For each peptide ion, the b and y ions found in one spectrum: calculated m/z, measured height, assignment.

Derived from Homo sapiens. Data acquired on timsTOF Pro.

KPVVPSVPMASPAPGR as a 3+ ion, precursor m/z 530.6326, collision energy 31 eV
226.155=39 [b2]
292.661=40 [y6^2]
325.223=36 [b3]
329.193=36 [y3]
400.230=12 [y4]
402.753=29 [b8^2]
424.292=45 [b4]
442.226=40 [y9^2]
497.283=80 [y5]
503.791=34 [b10^2]
521.345=35 [b5]
584.315=60 [y6]
608.377=52 [b6]
655.352=53 [y7]
707.445=100 [b7]
786.393=44 [y8]
883.445=13 [y9]
935.538=24 [b9]
1006.575=13 [b10]

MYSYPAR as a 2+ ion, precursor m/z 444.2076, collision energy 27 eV
246.156=13 [y2]
295.111=11 [b2]
343.209=15 [y3]
382.143=11 [b3]
506.272=48 [y4]
593.304=100 [y5]
756.367=45 [y6]

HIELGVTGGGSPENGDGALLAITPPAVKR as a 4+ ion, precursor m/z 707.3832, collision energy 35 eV
251.150=29 [b2]
303.214=39 [y2]
325.187=34 [b6^2]
334.216=44 [y6^2]
375.711=45 [b7^2]
380.193=11 [b3]
402.282=26 [y3]
404.222=31 [b8^2]
432.732=20 [b9^2]
473.319=19 [y4]
476.801=33 [y9^2]
493.277=52 [b4]
504.759=33 [b11^2]
550.298=60 [b5]
553.285=23 [b12^2]
570.372=31 [y5]
649.367=40 [b6]
667.425=100 [y6]
739.938=26 [y15^2]
750.414=4 [b7]
768.473=31 [y7]
796.960=37 [y16^2]
807.436=22 [b8]
861.481=23 [y17^2]
864.457=27 [b9]
881.557=26 [y8]
910.007=21 [y18^2]
921.479=16 [b10]
952.594=62 [y9]
973.484=24 [b21^2]
982.034=30 [y20^2]
1008.511=18 [b11]
1010.545=21 [y21^2]
1039.055=30 [y22^2]
1065.678=19 [y10]
1080.550=31 [b23^2]
1178.762=7 [y11]
1249.799=23 [y12]
1306.821=14 [y13]

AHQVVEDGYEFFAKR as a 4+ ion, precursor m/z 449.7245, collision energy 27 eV
337.162=100 [b3]
374.251=46 [y3]
399.219=61 [y6^2]
436.230=19 [b4]
509.261=69 [y8^2]
521.319=28 [y4]
535.299=55 [b5]
638.286=20 [b11^2]
664.341=24 [b6]
668.388=34 [y5]
797.430=54 [y6]